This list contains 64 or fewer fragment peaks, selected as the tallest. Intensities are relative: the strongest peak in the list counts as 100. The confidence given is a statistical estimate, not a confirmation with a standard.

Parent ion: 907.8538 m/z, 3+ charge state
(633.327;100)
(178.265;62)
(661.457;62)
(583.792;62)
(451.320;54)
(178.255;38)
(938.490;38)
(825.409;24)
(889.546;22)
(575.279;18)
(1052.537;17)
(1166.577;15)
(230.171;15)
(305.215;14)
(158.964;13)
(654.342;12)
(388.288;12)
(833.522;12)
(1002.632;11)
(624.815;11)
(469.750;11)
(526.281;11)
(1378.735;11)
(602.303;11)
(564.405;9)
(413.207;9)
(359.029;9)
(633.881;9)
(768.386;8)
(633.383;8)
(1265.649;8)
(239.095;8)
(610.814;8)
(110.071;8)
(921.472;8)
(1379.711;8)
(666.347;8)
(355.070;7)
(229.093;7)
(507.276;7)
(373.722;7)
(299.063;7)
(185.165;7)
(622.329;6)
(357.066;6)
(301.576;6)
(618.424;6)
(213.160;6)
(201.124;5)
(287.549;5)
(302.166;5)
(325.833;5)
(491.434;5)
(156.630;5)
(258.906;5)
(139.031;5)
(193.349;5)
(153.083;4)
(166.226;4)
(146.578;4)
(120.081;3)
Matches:
1. [TMTpro]-SDFNGLNNVLVIELGGNPLK[TMTpro] | 0.99
Chemical formula: C110[13C]14H203N27[15N]4O36 | Theoretical neutral mass: 2720.5358 Da | Error: +1.4 ppm | Bond coverage: 14 of 19 | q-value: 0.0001 | Protein's organism: Mus musculus | Measured neutral mass: 2720.540 Da | Order not shown by the fragments: S1-D2, V11-E13, G15-N17
Fragment matches: 661.457 (y3) | 451.320 (y1) | 938.490 (b6) | 825.409 (b5) | 889.546 (y6) | 1052.537 (b7) | 1166.577 (b8) | 305.215 (cleaved tag) | 654.342 (b3) | 1002.632 (y7) | 1378.735 (b10) | 564.405 (y2) | 768.386 (b4) | 1265.649 (b9) | 921.472 (b6-NH3) | 229.093 (internal GGN) | 507.276 (b2) | 120.081 (F immonium)

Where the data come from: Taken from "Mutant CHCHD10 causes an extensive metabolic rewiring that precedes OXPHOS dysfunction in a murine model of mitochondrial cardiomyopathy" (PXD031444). Sample organism: Mus musculus. Sample conditions: material: heart. The peptides come from proteins digested with trypsin. Spectra were recorded on Orbitrap Fusion Lumos using HCD fragmentation.